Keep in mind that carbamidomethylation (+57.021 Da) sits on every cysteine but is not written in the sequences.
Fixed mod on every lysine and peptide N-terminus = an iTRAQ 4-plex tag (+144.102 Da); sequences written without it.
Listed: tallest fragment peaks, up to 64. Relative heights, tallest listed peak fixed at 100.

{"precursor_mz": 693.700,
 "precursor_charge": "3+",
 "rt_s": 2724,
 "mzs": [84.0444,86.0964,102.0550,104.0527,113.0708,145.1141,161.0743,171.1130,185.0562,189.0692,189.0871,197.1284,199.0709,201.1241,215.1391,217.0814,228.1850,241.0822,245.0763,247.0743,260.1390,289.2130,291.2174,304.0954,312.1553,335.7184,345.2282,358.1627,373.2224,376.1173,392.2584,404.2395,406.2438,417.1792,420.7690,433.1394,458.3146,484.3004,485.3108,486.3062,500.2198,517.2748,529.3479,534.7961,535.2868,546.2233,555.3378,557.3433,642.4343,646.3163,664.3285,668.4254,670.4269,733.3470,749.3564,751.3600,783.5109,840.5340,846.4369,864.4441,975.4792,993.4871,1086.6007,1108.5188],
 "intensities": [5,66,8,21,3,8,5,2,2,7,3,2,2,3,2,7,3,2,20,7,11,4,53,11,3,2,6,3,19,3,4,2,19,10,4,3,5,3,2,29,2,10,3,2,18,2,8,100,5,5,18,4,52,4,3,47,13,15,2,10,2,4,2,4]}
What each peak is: 291.2174: y1 +K, 406.2438: y2 +D, 535.2868: y3 +E, 664.3285: y4 +E, 751.3600: y5 +S, 864.4441: y6 +L, 993.4871: y7 +E, 1108.5188: y8 +D, 260.1390: b1 +D, 373.2224: b2 +I, 486.3062: b3 +I, 557.3433: b4 +A, 670.4269: b5 +I, 783.5109: b6 +L, 840.5340: b7 +G, 1086.6007: b9 +MD, 517.2748: y3-H2O, 646.3163: y4-H2O, 733.3470: y5-H2O, 846.4369: y6-H2O, 975.4792: y7-H2O, 345.2282: a2, 458.3146: a3, 529.3479: a4, 642.4343: a5, 161.0743: internal GM-CO, 171.1130: internal LG, 189.0692: internal GM, 189.0871: internal SE-CO, 199.0709: internal SE-H2O, 201.1241: internal LS, 217.0814: internal SE, 245.0763: internal DE, 247.0743: internal MD, 304.0954: internal GMD, 358.1627: internal DEL, 376.1173: internal MDE, 417.1792: internal LGMD, 433.1394: internal GMDE, 84.0444: Imm-E-H2O, 86.0964: Imm-L/I, 102.0550: Imm-E, 104.0527: Imm-M
Possible sequences: {"DIIAILGMDELSEEDK": "99%"}
Modifications: only the fixed ones
Chemical formula: C84[13C]6H151N19[15N]2O32S
Monoisotopic mass: 2078.0697 Da
Intensity explained: 91%
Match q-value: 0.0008
Measured neutral mass: 2078.078 Da
Residues whose order the peaks leave open: none

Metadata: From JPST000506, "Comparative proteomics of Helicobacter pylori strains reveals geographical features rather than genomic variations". Sample details: organism: Helicobacter pylori. Proteins were digested with trypsin.